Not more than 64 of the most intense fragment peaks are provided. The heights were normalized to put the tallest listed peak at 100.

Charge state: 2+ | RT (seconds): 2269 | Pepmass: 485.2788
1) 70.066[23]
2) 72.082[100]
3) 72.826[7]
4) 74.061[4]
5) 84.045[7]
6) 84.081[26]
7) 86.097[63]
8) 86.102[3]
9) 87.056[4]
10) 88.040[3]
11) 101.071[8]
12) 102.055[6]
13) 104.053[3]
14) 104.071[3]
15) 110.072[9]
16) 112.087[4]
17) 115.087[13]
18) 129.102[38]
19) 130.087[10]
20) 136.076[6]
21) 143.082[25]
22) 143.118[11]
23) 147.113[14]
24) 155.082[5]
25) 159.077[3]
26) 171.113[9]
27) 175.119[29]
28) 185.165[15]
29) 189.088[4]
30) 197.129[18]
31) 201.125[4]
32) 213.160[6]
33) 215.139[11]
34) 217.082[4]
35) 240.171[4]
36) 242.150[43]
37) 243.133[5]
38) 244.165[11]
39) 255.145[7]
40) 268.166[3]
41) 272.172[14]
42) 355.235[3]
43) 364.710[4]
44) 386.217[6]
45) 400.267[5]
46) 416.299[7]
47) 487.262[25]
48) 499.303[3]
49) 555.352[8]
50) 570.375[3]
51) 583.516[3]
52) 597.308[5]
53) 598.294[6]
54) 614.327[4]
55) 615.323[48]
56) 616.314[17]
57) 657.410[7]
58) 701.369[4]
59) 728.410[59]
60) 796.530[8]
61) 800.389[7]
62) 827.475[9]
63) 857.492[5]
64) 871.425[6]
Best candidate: AAVLQTNPR, probability 99%
Formula: C41H72N14O13
Calculated monoisotopic mass: 968.5403 Da
Error: +2.8 ppm
Intensity explained: 66%
Backbone bonds with an ion: 7 of 8
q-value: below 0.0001
Order not shown by the fragments: none
Marked peaks:
175.119 → y1
272.172 → y2
386.217 → y3
487.262 → y4
615.323 → y5
728.410 → y6
364.710 → y6++
827.475 → y7
143.082 → b2
242.150 → b3
355.235 → b4
255.145 → y2-NH3
597.308 → y5-H2O
598.294 → y5-NH3
115.087 → a2
143.118 → int. AV-CO
171.113 → int. AV
185.165 → int. VL-CO
213.160 → int. VL
70.066 → imm(P)
72.082 → imm(V)
74.061 → imm(T)
84.045 → imm(Q-NH3)
86.097 → imm(L/I)
87.056 → imm(N)
101.071 → imm(Q)
112.087 → imm(R-NH3)

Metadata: The sample is from Arabidopsis thaliana. The sample: material: seedlings; time: 8 days growth, 6 h biotin labelling; medium: liquid medium; extract: streptavidin-purified biotinylated proteins, on-bead trypsin digest. The proteins were cleaved with trypsin. Tandem mass spectra were obtained on Q Exactive Plus.